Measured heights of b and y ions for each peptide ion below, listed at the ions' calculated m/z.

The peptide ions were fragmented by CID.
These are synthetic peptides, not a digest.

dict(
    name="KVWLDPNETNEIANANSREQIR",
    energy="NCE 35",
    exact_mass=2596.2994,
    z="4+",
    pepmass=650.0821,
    peak_list={414.250: (2, "b3+"), 424.565: (2, "y11+++"), 427.232: (1, "b7++"), 451.744: (2, "y7++"), 487.262: (3, "y8++"), 491.753: (9, "b8++"), 505.594: (6, "y13+++"), 527.334: (12, "b4+"), 539.276: (12, "y14+++"), 542.277: (10, "b9++"), 544.284: (8, "y9++"), 545.304: (10, "y4+"), 579.802: (100, "y10++"), 582.291: (3, "y15+++"), 599.299: (9, "b10++"), 636.344: (35, "y11++"), 642.361: (27, "b5+"), 663.820: (23, "b11++"), 685.008: (9, "b18+++"), 690.998: (12, "y18+++"), 701.405: (31, "y5+"), 720.362: (22, "b12++"), 728.693: (2, "y19+++"), 739.414: (1, "b6+"), 755.880: (3, "b13++"), 757.887: (44, "y13++"), 790.719: (3, "y20+++"), 808.411: (21, "y14++"), 853.457: (4, "b7+"), 872.932: (6, "y15++"), 929.954: (2, "y16++"), 982.499: (7, "b8+"), 1083.547: (5, "b9+"), 1197.590: (1, "b10+")}
)

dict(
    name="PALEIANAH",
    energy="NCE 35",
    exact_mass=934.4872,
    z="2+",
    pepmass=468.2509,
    peak_list={156.077: (11, "y1+"), 169.097: (36, "b2+"), 227.114: (7, "y2+"), 282.181: (26, "b3+"), 327.664: (16, "y6++"), 341.157: (19, "y3+"), 384.206: (18, "y7++"), 411.224: (84, "b4+"), 412.194: (74, "y4+"), 419.725: (29, "y8++"), 524.308: (22, "b5+"), 525.278: (56, "y5+"), 595.345: (100, "b6+"), 654.321: (46, "y6+"), 709.388: (7, "b7+"), 767.405: (75, "y7+"), 780.425: (10, "b8+"), 838.442: (13, "y8+")}
)

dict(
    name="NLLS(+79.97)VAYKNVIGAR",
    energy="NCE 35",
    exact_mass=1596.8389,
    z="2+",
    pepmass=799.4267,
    peak_list={303.178: (3, "y3+"), 341.218: (3, "b3+"), 416.262: (2, "y4+"), 515.330: (2, "y5+"), 542.265: (1, "b9++"), 545.822: (2, "y10++"), 591.800: (2, "b10++"), 607.285: (1, "b5+"), 629.373: (12, "y6+"), 676.852: (2, "b12++"), 678.322: (1, "b6+"), 685.863: (2, "y12++"), 712.371: (1, "b13++"), 742.405: (100, "y13++"), 757.468: (6, "y7+"), 920.531: (8, "y8+"), 991.568: (16, "y9+"), 1090.637: (5, "y10+"), 1182.592: (1, "b10+"), 1257.635: (2, "y11+"), 1295.676: (2, "b11+")}
)

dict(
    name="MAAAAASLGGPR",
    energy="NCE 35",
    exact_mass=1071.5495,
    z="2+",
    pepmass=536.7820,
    peak_list={175.119: (30, "y1+"), 203.085: (10, "b2+"), 272.172: (25, "y2+"), 274.122: (34, "b3+"), 329.193: (61, "y3+"), 345.159: (34, "b4+"), 364.706: (3, "y8++"), 386.215: (96, "y4+"), 400.225: (5, "y9++"), 416.196: (53, "b5+"), 435.743: (26, "y10++"), 471.262: (13, "y11++"), 487.233: (47, "b6+"), 499.299: (42, "y5+"), 574.265: (17, "b7+"), 586.331: (68, "y6+"), 657.368: (100, "y7+"), 687.349: (37, "b8+"), 728.405: (87, "y8+"), 744.371: (36, "b9+"), 799.442: (35, "y9+"), 801.392: (12, "b10+"), 870.479: (41, "y10+"), 898.445: (17, "b11+"), 941.516: (5, "y11+")}
)

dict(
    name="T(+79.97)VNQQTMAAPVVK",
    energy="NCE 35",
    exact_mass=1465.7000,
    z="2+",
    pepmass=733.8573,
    peak_list={246.181: (3, "y2+"), 281.090: (2, "b2+"), 442.302: (100, "y4+"), 513.340: (33, "y5+"), 523.191: (2, "b4+"), 536.795: (5, "y10++"), 584.377: (30, "y6+"), 593.816: (34, "y11++"), 643.350: (2, "y12++"), 651.250: (7, "b5+"), 715.417: (18, "y7+"), 752.297: (2, "b6+"), 816.465: (22, "y8+"), 883.338: (2, "b7+"), 944.523: (9, "y9+"), 954.375: (4, "b8+"), 1025.412: (14, "b9+"), 1072.582: (8, "y10+"), 1186.625: (9, "y11+"), 1221.533: (3, "b11+"), 1320.602: (5, "b12+")}
)

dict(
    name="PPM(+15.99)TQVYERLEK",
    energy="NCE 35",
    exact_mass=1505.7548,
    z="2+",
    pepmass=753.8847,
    peak_list={545.341: (22, "y4+"), 616.311: (11, "b10++"), 656.832: (44, "y10++"), 680.832: (100, "b11++"), 705.358: (89, "y11++"), 837.446: (11, "y6+"), 936.515: (22, "y7+"), 962.429: (11, "b8+")}
)

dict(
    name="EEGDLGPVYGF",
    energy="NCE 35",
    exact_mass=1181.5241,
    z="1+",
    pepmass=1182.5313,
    peak_list={386.171: (7, "y3+"), 431.141: (1, "b4+"), 485.239: (4, "y4+"), 544.225: (2, "b5+"), 582.292: (48, "y5+"), 601.246: (3, "b6+"), 639.314: (56, "y6+"), 698.299: (2, "b7+"), 752.398: (23, "y7+"), 797.368: (43, "b8+"), 867.425: (3, "y8+"), 924.446: (24, "y9+"), 960.431: (100, "b9+"), 1017.452: (32, "b10+")}
)

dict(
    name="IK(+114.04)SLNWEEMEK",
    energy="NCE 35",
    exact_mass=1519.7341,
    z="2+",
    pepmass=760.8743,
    peak_list={276.155: (2, "y2+"), 356.229: (14, "b2+"), 407.196: (7, "y3+"), 443.261: (8, "b3+"), 536.238: (8, "y4+"), 539.747: (1, "y8++"), 556.345: (5, "b4+"), 557.780: (2, "b8++"), 665.281: (12, "y5+"), 670.388: (5, "b5+"), 687.822: (2, "b10++"), 704.332: (43, "y10++"), 851.360: (16, "y6+"), 856.468: (5, "b6+"), 965.403: (21, "y7+"), 985.510: (6, "b7+"), 1078.487: (16, "y8+"), 1114.553: (5, "b8+"), 1165.519: (100, "y9+"), 1245.593: (4, "b9+"), 1374.636: (6, "b10+")}
)

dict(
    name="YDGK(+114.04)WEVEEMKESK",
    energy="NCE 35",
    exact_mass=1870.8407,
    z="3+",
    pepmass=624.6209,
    peak_list={234.145: (16, "y2+"), 279.098: (11, "b2+"), 311.665: (3, "y5++"), 363.187: (3, "y3+"), 376.186: (1, "y6++"), 440.708: (6, "y7++"), 447.193: (1, "b6++"), 490.242: (14, "y8++"), 491.282: (4, "y4+"), 496.727: (2, "b7++"), 554.763: (6, "y9++"), 561.249: (2, "b8++"), 578.257: (9, "b4+"), 647.803: (28, "y10++"), 691.290: (2, "b10++"), 751.365: (10, "y6+"), 755.338: (4, "b11++"), 764.336: (5, "b5+"), 768.872: (10, "y11++"), 797.383: (100, "y12++"), 819.859: (26, "b12++"), 854.896: (36, "y13++"), 863.375: (9, "b13++"), 880.408: (12, "y7+"), 893.379: (7, "b6+"), 979.477: (4, "y8+"), 992.447: (4, "b7+"), 1108.519: (1, "y9+"), 1121.490: (1, "b8+"), 1250.532: (1, "b9+"), 1294.598: (2, "y10+"), 1381.573: (1, "b10+")}
)

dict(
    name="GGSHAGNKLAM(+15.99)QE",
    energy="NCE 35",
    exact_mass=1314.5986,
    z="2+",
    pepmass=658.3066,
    peak_list={276.119: (31, "y2+"), 339.141: (14, "b4+"), 410.178: (62, "b5+"), 411.714: (7, "b9++"), 423.154: (31, "y3+"), 467.200: (17, "b6+"), 489.240: (41, "y9++"), 494.192: (21, "y4+"), 520.751: (14, "b11++"), 557.769: (69, "y10++"), 581.243: (21, "b7+"), 584.780: (83, "b12++"), 601.285: (31, "y11++"), 607.276: (14, "y5+"), 709.338: (28, "b8+"), 735.371: (24, "y6+"), 822.422: (31, "b9+"), 849.413: (17, "y7+"), 893.459: (72, "b10+"), 906.435: (100, "y8+"), 977.472: (52, "y9+"), 1040.494: (52, "b11+")}
)